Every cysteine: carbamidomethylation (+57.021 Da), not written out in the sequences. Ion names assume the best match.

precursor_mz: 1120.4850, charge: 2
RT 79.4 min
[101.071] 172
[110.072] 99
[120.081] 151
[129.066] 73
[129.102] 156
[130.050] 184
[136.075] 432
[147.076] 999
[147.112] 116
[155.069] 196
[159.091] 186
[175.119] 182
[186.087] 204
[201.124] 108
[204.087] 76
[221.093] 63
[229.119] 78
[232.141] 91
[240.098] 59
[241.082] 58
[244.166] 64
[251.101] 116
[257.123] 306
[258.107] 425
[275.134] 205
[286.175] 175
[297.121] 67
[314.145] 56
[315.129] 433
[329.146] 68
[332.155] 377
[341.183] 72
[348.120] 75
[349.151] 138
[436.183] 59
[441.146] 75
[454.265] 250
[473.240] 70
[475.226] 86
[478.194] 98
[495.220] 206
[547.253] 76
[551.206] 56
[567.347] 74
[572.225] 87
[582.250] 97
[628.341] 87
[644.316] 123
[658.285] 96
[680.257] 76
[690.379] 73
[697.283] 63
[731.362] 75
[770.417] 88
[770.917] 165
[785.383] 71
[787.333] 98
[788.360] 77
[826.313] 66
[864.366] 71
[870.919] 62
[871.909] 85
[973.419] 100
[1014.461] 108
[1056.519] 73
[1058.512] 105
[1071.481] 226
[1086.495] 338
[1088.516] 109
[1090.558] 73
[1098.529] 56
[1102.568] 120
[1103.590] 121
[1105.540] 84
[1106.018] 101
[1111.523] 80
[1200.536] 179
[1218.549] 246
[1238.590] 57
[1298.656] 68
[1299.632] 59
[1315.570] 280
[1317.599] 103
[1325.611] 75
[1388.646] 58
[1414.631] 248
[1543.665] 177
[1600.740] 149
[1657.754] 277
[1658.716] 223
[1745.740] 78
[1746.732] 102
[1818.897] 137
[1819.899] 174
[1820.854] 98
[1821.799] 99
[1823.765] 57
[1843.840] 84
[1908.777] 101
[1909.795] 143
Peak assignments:
y1: 147.076
y2: 275.134
y3: 332.155
y4: 495.220
y5: 582.250
y6: 697.283
y7: 826.313
b6: 787.333
b7: 973.419
b8: 1086.495
b9: 1200.536
b10: 1315.570
b10++: 658.285
b11: 1414.631
b12: 1543.665
b13: 1658.716
b14: 1745.740
b15: 1908.777
y1-H2O: 129.066
y1-NH3: 130.050
y2-H2O: 257.123
y2-NH3: 258.107
y3-H2O: 314.145
y3-NH3: 315.129
y4-NH3: 478.194
y6-NH3: 680.257
b14-H2O++: 864.366
internal GQ: 186.087
internal VE-CO: 201.124
internal YG: 221.093
internal VE: 229.119
internal SY: 251.101
internal NDV: 329.146
internal YGQ: 349.151
internal SYGQ: 436.183
imm(Q): 101.071
imm(Y): 136.075
imm(W): 159.091
b14 M+1: 1746.732
b15 M+1: 1909.795
Proposed sequence: VDWDDRWINDVEDSYGQQ
Confidence: confident, 99%
Close rivals: none found
PTMs: none; Elemental formula: C97H134N26O36; Theoretical neutral mass: 2238.9454 Da; Explained intensity: 54%; Cleavages seen: 12 of 17; Protein's organism: Homo sapiens; Observed mass: 2238.955 Da

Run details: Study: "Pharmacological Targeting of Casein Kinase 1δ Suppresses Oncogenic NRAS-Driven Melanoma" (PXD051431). Derived from Homo sapiens. The study asks how oncogenic NRAS Q61 mutants are stabilised in melanoma and identifies CK1δ and the deubiquitinase USP46 as regulators. Tandem affinity purification coupled to mass spectrometry was used to find interactors of FLAG-S-tagged NRAS Q61R and USP46, compared with an empty vector control, in melanoma cells. Sample details: material: cells; treatment: bait: FLAG-S-USP46; extract: tandem affinity purification (anti-FLAG then S-protein). Proteins were cut into peptides with trypsin. For these measurements the instrument was Q Exactive and fragmentation was done by HCD.